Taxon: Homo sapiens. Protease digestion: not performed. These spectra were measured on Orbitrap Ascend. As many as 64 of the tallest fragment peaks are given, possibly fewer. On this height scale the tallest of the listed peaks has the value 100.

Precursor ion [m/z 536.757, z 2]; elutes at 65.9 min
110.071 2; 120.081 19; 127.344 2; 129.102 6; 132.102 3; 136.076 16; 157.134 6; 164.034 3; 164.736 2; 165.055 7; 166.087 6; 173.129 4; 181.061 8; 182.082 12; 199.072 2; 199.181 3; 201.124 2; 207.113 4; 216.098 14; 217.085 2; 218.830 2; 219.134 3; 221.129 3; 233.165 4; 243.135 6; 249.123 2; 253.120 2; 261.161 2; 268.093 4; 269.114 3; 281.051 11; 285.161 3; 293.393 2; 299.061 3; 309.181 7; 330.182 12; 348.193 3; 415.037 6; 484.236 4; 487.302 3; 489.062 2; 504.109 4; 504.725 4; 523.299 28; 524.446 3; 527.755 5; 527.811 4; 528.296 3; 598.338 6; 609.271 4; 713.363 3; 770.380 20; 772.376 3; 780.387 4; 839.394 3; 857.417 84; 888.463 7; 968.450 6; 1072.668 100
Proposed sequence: SQSGDFLRY - 0.99
Modifications: none | Calculated mass: 1071.4985 Da | Cleavages seen: 5 of 8 | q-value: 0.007 | Protein: Peptidyl-prolyl cis-trans isomerase FKBP9 (FKBP9, O95302) | Position in protein: 275-283 | Residues the ladder does not order: S1-Q2, F6-R8
Explained peaks:
110.071 2 ?; 120.081 19 immonium F; 127.344 2 ?; 129.102 6 ?; 132.102 3 ?; 136.076 16 immonium Y; 157.134 6 ?; 164.034 3 ?; 164.736 2 ?; 165.055 7 ?; 166.087 6 ?; 173.129 4 ?; 181.061 8 ?; 182.082 12 y1+; 199.072 2 b2-NH3+; 199.181 3 ?; 201.124 2 ?; 207.113 4 ?; 216.098 14 b2+; 217.085 2 ?; 218.830 2 ?; 219.134 3 ?; 221.129 3 ?; 233.165 4 ?; 243.135 6 ?; 249.123 2 ?; 253.120 2 ?; 261.161 2 ?; 268.093 4 ?; 269.114 3 ?; 281.051 11 ?; 285.161 3 ?; 293.393 2 ?; 299.061 3 ?; 309.181 7 ?; 330.182 12 ?; 348.193 3 ?; 415.037 6 ?; 484.236 4 y8-H2O++; 487.302 3 ?; 489.062 2 ?; 504.109 4 ?; 504.725 4 ?; 523.299 28 ?; 524.446 3 ?; 527.755 5 parent-H2O++; 527.811 4 ?; 528.296 3 ?; 598.338 6 y4+; 609.271 4 ?; 713.363 3 y5+; 770.380 20 y6+; 772.376 3 ?; 780.387 4 ?; 839.394 3 ?; 857.417 84 y7+; 888.463 7 ?; 968.450 6 y8-NH3+; 1072.668 100 ?